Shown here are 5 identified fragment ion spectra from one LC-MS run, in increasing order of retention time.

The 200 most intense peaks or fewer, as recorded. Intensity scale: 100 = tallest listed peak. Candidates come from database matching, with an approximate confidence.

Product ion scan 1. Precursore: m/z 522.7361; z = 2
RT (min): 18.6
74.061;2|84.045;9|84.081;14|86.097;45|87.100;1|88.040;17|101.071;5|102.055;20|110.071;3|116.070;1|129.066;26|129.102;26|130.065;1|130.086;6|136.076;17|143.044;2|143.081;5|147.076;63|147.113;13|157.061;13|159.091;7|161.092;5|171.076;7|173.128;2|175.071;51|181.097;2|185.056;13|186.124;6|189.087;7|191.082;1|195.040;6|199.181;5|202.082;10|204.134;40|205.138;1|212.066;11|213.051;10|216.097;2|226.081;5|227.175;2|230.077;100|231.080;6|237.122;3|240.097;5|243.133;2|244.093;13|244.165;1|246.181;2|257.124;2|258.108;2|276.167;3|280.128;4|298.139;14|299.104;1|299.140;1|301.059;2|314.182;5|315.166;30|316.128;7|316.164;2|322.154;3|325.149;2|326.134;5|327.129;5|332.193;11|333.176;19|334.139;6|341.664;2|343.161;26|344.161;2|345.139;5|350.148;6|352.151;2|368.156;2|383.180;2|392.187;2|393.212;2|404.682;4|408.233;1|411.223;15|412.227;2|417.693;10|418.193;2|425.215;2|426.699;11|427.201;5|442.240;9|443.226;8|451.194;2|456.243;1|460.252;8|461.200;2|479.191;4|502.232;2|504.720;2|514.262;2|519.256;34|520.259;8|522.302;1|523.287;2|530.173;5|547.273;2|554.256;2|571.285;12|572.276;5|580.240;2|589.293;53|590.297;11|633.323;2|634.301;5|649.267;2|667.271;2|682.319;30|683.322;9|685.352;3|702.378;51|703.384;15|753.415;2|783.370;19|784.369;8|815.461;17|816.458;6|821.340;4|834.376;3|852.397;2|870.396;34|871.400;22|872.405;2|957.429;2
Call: SSSTYWEGK
Chance of being right: 99%
Neutral mass: 1043.458 Da
Residues the ladder does not order: none
Matched peaks: 147.11 (y(1) +K), 204.13 (y(2) +G), 333.18 (y(3) +E), 519.26 (y(4) +W), 682.32 (y(5) +Y), 341.66 (y(5)^2), 783.37 (y(6) +T), 392.19 (y(6)^2), 870.40 (y(7) +S), 957.43 (y(8) +S), 175.07 (b(2) +SS), 129.10 (y(1)-18), 130.09 (y(1)-17), 186.12 (y(2)-18), 315.17 (y(3)-18), 502.23 (y(4)-17), 383.18 (y(6)-18^2), 426.70 (y(7)-18^2), 157.06 (b(2)-18), 244.09 (b(3)-18), 345.14 (b(4)-18), 147.08 (a(2)), 334.14 (STY-18 internal), 352.15 (STY internal), 451.19 (TYW internal), 479.19 (YWE internal), 580.24 (TYWE internal), 74.06 (Imm-T), 84.05 (Imm-E-18), 84.08 (Imm-K-17), 102.06 (Imm-E), 136.08 (Imm-Y), 159.09 (Imm-W), 205.14 (y(2)+i), 427.20 (y(7)-18^2+i), 520.26 (y(4)+i), 683.32 (y(5)+i), 784.37 (y(6)+i), 871.40 (y(7)+i), 872.41 (y(7)+2i)
Another precursor seems to contribute: DNLLEQQGK/2 at m/z 522.77, with 230.08 (b(2)), 332.19 (y(3)), 343.16 (b(3)), 456.24 (b(4)), 460.25 (y(4)), 589.29 (y(5)), 702.38 (y(6)), 815.46 (y(7))

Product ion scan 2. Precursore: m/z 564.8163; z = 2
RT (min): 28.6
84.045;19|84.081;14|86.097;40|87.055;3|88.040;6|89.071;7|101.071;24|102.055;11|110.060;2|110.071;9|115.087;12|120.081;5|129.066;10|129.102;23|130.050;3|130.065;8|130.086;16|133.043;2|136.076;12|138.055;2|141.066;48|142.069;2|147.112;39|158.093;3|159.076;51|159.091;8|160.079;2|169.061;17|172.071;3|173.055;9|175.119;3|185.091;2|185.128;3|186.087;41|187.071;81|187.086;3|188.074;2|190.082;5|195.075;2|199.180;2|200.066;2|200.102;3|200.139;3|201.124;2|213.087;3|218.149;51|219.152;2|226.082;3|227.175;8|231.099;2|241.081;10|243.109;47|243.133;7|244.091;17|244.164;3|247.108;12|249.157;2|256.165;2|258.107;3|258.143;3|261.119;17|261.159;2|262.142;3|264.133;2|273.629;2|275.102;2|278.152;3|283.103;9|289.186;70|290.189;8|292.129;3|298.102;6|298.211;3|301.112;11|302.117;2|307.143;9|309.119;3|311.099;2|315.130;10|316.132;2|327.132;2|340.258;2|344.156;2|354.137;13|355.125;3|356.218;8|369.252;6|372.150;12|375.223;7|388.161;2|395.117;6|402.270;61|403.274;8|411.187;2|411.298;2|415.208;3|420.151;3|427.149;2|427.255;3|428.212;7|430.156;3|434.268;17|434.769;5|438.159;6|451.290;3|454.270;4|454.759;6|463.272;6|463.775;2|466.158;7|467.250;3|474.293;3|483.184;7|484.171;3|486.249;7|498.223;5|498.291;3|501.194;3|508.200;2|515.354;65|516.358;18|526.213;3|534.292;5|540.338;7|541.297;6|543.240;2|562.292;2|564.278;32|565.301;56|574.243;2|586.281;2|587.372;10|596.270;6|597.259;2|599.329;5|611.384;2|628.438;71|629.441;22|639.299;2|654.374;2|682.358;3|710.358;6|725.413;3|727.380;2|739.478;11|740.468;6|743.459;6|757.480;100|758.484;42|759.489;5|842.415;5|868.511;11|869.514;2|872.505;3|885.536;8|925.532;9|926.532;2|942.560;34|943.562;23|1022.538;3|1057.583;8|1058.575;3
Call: ADGQELLLAAK
Chance of being right: 99%
Neutral mass: 1127.618 Da
Residues the ladder does not order: none
Matched peaks: 147.11 (y(1) +K), 218.15 (y(2) +A), 289.19 (y(3) +A), 402.27 (y(4) +L), 515.35 (y(5) +L), 628.44 (y(6) +L), 757.48 (y(7) +E), 885.54 (y(8) +Q), 942.56 (y(9) +G), 1057.58 (y(10) +D), 187.07 (b(2) +AD), 244.09 (b(3) +G), 372.15 (b(4) +Q), 501.19 (b(5) +E), 129.10 (y(1)-18), 130.09 (y(1)-17), 200.14 (y(2)-18), 201.12 (y(2)-17), 868.51 (y(8)-17), 434.27 (y(8)-18^2), 925.53 (y(9)-17), 463.27 (y(9)-17^2), 169.06 (b(2)-18), 226.08 (b(3)-18), 354.14 (b(4)-18), 355.13 (b(4)-17), 483.18 (b(5)-18), 484.17 (b(5)-17), 596.27 (b(6)-18), 159.08 (a(2)), 344.16 (a(4)), 158.09 (GQ-28 internal), 173.06 (DG internal), 185.13 (LA internal), 186.09 (GQ internal), 199.18 (LL-28 internal), 227.18 (LL internal), 243.13 (EL internal), 256.17 (LAA internal), 258.11 (QE internal), 298.21 (LLA internal), 301.11 (DGQ internal), 315.13 (GQE internal), 340.26 (LLL internal), 356.22 (ELL internal), 369.25 (LLAA internal), 411.30 (LLLA internal), 428.21 (GQEL internal), 430.16 (DGQE internal), 84.05 (Imm-E-18), 84.08 (Imm-K-17), 86.10 (Imm-L/I), 88.04 (Imm-D), 101.07 (Imm-Q), 102.06 (Imm-E), 160.08 (a(2)+i), 188.07 (b(2)+i), 219.15 (y(2)+i), 290.19 (y(3)+i), 302.12 (DGQ internal+i), 316.13 (GQE internal+i), 403.27 (y(4)+i), 434.77 (y(8)-18^2+i), 463.78 (y(9)-17^2+i), 516.36 (y(5)+i), 629.44 (y(6)+i), 758.48 (y(7)+i), 759.49 (y(7)+2i), 869.51 (y(8)-17+i), 926.53 (y(9)-17+i), 943.56 (y(9)+i)

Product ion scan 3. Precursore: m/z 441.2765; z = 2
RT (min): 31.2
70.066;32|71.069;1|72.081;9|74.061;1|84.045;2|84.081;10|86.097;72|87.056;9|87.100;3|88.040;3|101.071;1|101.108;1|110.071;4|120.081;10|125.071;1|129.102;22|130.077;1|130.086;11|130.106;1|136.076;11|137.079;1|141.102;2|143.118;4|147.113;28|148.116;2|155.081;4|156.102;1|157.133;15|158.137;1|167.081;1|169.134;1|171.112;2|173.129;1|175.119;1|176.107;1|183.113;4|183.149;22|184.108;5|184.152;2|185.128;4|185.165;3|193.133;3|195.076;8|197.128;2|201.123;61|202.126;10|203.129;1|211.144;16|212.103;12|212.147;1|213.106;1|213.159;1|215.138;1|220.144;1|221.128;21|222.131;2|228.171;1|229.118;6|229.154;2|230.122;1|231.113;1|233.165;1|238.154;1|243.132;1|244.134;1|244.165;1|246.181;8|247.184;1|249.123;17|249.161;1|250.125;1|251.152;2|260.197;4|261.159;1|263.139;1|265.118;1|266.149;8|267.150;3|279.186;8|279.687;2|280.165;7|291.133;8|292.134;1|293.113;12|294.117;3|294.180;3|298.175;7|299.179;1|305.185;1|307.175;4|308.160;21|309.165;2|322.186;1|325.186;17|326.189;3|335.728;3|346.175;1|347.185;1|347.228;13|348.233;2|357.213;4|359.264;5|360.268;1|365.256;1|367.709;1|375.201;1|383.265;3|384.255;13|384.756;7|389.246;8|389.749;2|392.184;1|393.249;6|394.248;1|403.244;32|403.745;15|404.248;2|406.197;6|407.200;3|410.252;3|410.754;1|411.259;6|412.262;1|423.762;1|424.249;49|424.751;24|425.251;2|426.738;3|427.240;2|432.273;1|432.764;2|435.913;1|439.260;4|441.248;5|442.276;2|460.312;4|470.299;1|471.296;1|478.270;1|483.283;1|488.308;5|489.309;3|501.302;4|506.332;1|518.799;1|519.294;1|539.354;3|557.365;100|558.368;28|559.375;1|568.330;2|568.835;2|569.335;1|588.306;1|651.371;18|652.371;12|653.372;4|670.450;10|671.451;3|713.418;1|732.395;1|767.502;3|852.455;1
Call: NPLPISIK
Chance of being right: 99%
Neutral mass: 880.538 Da
Residues the ladder does not order: none
Matched peaks: 147.11 (y(1) +K), 260.20 (y(2) +I), 347.23 (y(3) +S), 460.31 (y(4) +I), 557.37 (y(5) +P), 279.19 (y(5)^2), 670.45 (y(6) +L), 335.73 (y(6)^2), 767.50 (y(7) +P), 384.26 (y(7)^2), 212.10 (b(2) +NP), 325.19 (b(3) +L), 129.10 (y(1)-18), 130.09 (y(1)-17), 539.35 (y(5)-18), 195.08 (b(2)-17), 307.18 (b(3)-18), 308.16 (b(3)-17), 87.06 (a(1)), 184.11 (a(2)), 432.27 (precursor-18^2), 432.76 (precursor-17^2), 173.13 (IS-28 internal), 183.11 (IS-18 internal), 183.15 (PL-28 internal), 201.12 (IS internal), 211.14 (PL internal), 280.17 (PIS-18 internal), 298.18 (PIS internal), 411.26 (LPIS internal), 70.07 (Imm-P), 84.08 (Imm-K-17), 86.10 (Imm-L/I), 101.11 (Imm-K), 71.07 (Imm-P+i), 87.10 (Imm-L/I+i), 130.11 (y(1)-18+i), 148.12 (y(1)+i), 184.15 (PL-28 internal+i), 202.13 (IS internal+i), 203.13 (IS internal+2i), 212.15 (PL internal+i), 213.11 (b(2)+i), 279.69 (y(5)^2+i), 299.18 (PIS internal+i), 309.17 (b(3)-17+i), 326.19 (b(3)+i), 348.23 (y(3)+i), 384.76 (y(7)^2+i), 412.26 (LPIS internal+i), 558.37 (y(5)+i), 559.38 (y(5)+2i), 671.45 (y(6)+i)

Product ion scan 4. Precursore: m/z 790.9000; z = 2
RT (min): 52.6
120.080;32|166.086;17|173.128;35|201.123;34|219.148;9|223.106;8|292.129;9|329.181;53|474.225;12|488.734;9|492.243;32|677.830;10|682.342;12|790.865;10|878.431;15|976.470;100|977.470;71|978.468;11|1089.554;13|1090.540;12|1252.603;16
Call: SIQYLPTMGWAWK
Chance of being right: 90%
Neutral mass: 1579.785 Da
Residues the ladder does not order: S1-I2, P6-K13
Matched peaks: 976.47 (y(8)), 488.73 (y(8)^2), 1089.55 (y(9) +L), 1252.60 (y(10) +Y), 201.12 (b(2) +SI), 329.18 (b(3) +Q), 492.24 (b(4) +Y), 682.34 (y(11)-17^2), 474.23 (b(4)-18), 173.13 (a(2)), 292.13 (QY internal), 977.47 (y(8)+i), 978.47 (y(8)+2i)

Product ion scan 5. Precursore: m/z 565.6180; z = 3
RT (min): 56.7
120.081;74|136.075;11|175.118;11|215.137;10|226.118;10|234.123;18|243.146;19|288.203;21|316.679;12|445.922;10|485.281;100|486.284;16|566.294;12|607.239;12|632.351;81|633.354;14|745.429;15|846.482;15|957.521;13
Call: NFTDEIETLFPNVR
Chance of being right: 90%
Neutral mass: 1693.832 Da
Residues the ladder does not order: N1-E5, I6-E7, P11-V13
Matched peaks: 175.12 (y(1) +R), 485.28 (y(4) +PNV), 243.15 (y(4)^2), 632.35 (y(5) +F), 316.68 (y(5)^2), 745.43 (y(6) +L), 846.48 (y(7) +T), 607.24 (b(5)), 957.52 (y(8)-18), 234.12 (a(2)), 215.14 (TL internal), 120.08 (Imm-F), 486.28 (y(4)+i), 633.35 (y(5)+i)

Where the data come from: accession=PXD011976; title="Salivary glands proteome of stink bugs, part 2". The analysed material came from Nezara viridula. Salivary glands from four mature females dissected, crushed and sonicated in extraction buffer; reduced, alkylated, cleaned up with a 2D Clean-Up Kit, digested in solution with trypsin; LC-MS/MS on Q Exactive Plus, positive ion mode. Sample details: material: salivary glands; sex and stage: mature female; extract: soluble protein extract, trypsin digest. Enzyme used for proteolysis: trypsin. Mass spectrometer: Q Exactive Plus.